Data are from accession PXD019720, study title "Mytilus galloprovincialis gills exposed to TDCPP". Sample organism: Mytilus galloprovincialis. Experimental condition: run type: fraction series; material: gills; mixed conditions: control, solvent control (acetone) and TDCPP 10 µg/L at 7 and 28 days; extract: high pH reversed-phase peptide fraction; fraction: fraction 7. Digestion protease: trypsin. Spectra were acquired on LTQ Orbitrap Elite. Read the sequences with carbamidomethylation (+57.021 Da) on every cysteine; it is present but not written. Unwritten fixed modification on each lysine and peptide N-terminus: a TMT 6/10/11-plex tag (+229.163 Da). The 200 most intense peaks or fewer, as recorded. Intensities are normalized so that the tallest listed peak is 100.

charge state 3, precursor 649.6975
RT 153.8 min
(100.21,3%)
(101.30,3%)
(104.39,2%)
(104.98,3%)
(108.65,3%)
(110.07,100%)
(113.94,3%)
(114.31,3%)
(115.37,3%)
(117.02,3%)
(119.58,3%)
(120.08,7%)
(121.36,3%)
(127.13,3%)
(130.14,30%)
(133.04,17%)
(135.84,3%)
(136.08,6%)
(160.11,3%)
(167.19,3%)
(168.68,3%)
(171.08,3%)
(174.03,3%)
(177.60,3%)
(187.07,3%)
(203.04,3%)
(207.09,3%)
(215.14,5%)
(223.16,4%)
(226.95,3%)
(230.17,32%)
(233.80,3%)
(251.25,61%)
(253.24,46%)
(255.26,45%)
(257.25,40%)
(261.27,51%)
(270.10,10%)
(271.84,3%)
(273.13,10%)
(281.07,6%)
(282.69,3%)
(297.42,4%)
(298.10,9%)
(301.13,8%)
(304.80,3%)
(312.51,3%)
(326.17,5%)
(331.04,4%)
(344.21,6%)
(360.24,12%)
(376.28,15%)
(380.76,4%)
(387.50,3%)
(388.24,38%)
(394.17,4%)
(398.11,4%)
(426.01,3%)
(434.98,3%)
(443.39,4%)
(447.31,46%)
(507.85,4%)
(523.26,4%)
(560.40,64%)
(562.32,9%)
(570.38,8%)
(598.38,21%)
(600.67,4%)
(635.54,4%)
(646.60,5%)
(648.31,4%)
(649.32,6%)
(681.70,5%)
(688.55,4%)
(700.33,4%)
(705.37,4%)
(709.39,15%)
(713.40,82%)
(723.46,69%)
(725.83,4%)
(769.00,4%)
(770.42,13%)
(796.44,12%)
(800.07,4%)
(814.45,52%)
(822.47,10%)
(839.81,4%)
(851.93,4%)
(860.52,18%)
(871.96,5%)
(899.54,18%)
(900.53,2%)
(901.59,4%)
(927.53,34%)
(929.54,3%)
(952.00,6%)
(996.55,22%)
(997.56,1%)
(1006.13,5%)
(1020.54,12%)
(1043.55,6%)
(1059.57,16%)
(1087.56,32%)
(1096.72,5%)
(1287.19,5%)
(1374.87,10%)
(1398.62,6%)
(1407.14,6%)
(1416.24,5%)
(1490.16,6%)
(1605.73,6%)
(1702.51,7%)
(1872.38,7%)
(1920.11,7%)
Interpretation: GTPIDTLCHYLAK
Confidence in the match: very strong
Mods: only the fixed ones
Theoretical neutral mass: 1946.0701 Da
Share of listed intensity explained: 56%
Bond coverage: 10 of 12
Source protein: Alpha-aminoadipic semialdehyde synthase (MGAL_10B066586, A0A8B6BGG4)
Protein's organism: Mytilus galloprovincialis
Precursor neutral mass: 1946.071 Da
Annotation: 110.07 = imm H | 127.13 = tag reporter | 130.14 = tag reporter | 133.04 = imm C(cam) | 136.08 = imm Y | 215.14 = internal TL | 230.17 = cleaved tag | 270.10 = internal CH-CO | 273.13 = internal HY-CO | 298.10 = internal CH | 301.13 = internal HY | 326.17 = internal PID | 360.24 = a2 | 376.28 = y1 | 388.24 = b2 | 447.31 = y2 | 560.40 = y3 | 570.38 = a4 | 598.38 = b4 | 700.33 = internal PIDTLC | 713.40 = b5 | 723.46 = y4 | 796.44 = b6-H2O | 814.45 = b6 | 860.52 = y5 | 899.54 = a7 | 900.53 = a7 13C | 927.53 = b7 | 1020.54 = y6 | 1059.57 = a8 | 1087.56 = b8